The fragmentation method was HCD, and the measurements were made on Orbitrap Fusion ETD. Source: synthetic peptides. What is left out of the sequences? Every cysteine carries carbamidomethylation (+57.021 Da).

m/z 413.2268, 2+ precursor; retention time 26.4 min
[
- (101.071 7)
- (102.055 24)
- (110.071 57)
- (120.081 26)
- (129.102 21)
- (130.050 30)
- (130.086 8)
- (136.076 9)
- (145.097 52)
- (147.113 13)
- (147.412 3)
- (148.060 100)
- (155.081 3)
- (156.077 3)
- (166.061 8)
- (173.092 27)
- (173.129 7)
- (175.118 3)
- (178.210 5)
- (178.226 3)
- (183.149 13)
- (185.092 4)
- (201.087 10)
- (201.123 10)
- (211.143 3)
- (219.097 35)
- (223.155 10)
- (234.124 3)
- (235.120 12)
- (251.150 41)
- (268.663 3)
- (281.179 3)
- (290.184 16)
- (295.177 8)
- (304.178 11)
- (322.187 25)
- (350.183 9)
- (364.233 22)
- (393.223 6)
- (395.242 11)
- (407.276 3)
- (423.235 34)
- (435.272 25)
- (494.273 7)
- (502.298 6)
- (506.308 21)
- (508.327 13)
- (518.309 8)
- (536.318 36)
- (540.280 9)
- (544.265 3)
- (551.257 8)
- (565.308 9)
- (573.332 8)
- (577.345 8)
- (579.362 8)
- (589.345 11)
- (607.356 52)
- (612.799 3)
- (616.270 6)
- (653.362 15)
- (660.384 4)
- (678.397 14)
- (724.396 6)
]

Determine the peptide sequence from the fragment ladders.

Neutral precursor mass: 824.439 Da, from m/z 413.2268 at charge 2+.

y ions, from the C-terminus, starting at water plus a proton (19.018):
y1 148.060: +129.042 = E
y2 219.097: +71.037 = A
y 540.280: +321.183 = a gap that this step does not resolve
y 653.362: +113.082 = L/I
y 724.396: +71.034 = A
Last y ion to whole peptide (MH+): 101.05 = T

b series (read from the N-terminus; start 1.007, a proton):
b2 173.092: +172.085 = possibly A + T
b4 423.235: +250.143 = possibly H + L/I
b5 536.318: +113.083 = L/I
b6 607.356: +71.038 = A
b7 678.397: +71.041 = A
Between the last b ion and the whole peptide (MH+ - H2O): 129.04 = E

From b 423.235, y 540.280 and the neutral mass: 137.06 = H

With a calculated mass of 824.439 Da, TALHLAAE is the matched peptide. The mass differences alone cannot distinguish L from I.

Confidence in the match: near certain, 99%
Assigned peaks: {"102.06": "immonium E", "110.07": "immonium H", "130.05": "y1-H2O", "145.10": "a2", "148.06": "y1", "155.08": "b2-H2O", "173.09": "b2", "201.09": "y2-H2O", "219.10": "y2", "223.16": "int(LH-CO)", "251.15": "int(LH)", "268.66": "b5++", "295.18": "b6-H2O++", "304.18": "b6++", "322.19": "int(ALH)", "364.23": "int(LHL)", "393.22": "int(HLAA)", "395.24": "a4", "423.24": "b4", "435.27": "int(ALHL)", "508.33": "a5", "518.31": "b5-H2O", "536.32": "b5", "540.28": "y5", "579.36": "a6", "589.35": "b6-H2O", "607.36": "b6", "653.36": "y6", "660.38": "b7-H2O", "678.40": "b7", "724.40": "y7"}